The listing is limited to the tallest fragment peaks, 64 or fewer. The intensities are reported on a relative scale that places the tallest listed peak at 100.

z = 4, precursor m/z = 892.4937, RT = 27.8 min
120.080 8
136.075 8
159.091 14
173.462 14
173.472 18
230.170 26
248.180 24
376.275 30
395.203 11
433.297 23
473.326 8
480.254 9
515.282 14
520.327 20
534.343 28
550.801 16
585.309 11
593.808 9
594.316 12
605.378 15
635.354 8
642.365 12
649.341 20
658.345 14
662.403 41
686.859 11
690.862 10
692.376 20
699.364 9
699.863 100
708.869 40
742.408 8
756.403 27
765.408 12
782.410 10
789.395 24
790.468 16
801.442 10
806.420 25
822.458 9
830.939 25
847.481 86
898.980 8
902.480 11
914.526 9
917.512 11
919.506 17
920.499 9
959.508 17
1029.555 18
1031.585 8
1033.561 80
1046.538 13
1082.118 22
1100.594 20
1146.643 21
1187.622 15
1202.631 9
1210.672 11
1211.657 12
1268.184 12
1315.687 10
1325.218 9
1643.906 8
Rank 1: (tmt)-VTPDM(ox)LGSTGSITITK(tmt)EDTIILNGDGSK(tmt)
Reliability: very strong, 98%
Mods: a TMT 6/10/11-plex tag on the N-terminus, oxidation on M5, a TMT 6/10/11-plex tag on K16 and a TMT 6/10/11-plex tag on K28
Theoretical neutral mass: 3565.9369 Da
Intensity explained: 26%
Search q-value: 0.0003
Measured neutral mass: 3565.946 Da
Annotation:
120.080 8 ?
136.075 8 ?
159.091 14 ?
173.462 14 ?
173.472 18 ?
230.170 26 tag ion
248.180 24 ?
376.275 30 y(1)
395.203 11 y(6)-NH3^2
433.297 23 ?
473.326 8 ?
480.254 9 ?
515.282 14 ?
520.327 20 y(3)
534.343 28 ?
550.801 16 ?
585.309 11 ?
593.808 9 ?
594.316 12 ?
605.378 15 ?
635.354 8 y(4)
642.365 12 b(4)
649.341 20 ?
658.345 14 ?
662.403 41 ?
686.859 11 ?
690.862 10 ?
692.376 20 y(5)
699.364 9 ?
699.863 100 ?
708.869 40 ?
742.408 8 ?
756.403 27 ?
765.408 12 ?
782.410 10 ?
789.395 24 b(5)
790.468 16 ?
801.442 10 ?
806.420 25 y(6)
822.458 9 ?
830.939 25 ?
847.481 86 ?
898.980 8 ?
902.480 11 b(6)
914.526 9 ?
917.512 11 ?
919.506 17 y(7)
920.499 9 ?
959.508 17 b(7)
1029.555 18 ?
1031.585 8 y(15)^2
1033.561 80 ?
1046.538 13 b(8)
1082.118 22 y(16)^2
1100.594 20 ?
1146.643 21 ?
1187.622 15 ?
1202.631 9 b(19)-H2O^2
1210.672 11 y(19)^2
1211.657 12 b(19)^2
1268.184 12 b(20)^2
1315.687 10 ?
1325.218 9 ?
1643.906 8 ?

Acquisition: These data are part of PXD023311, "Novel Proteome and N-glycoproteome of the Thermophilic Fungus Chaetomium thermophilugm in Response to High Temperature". Species of origin: Thermochaetoides thermophila. Recorded for this sample: strain: CGMCC 3.17990; material: mycelium; medium: CCM medium; time: 3 days growth; temperature: 30, 50 and 55 °C mixed in one TMT set; fraction: 4. Digested with trypsin. Data were collected with HCD fragmentation on Q Exactive Plus.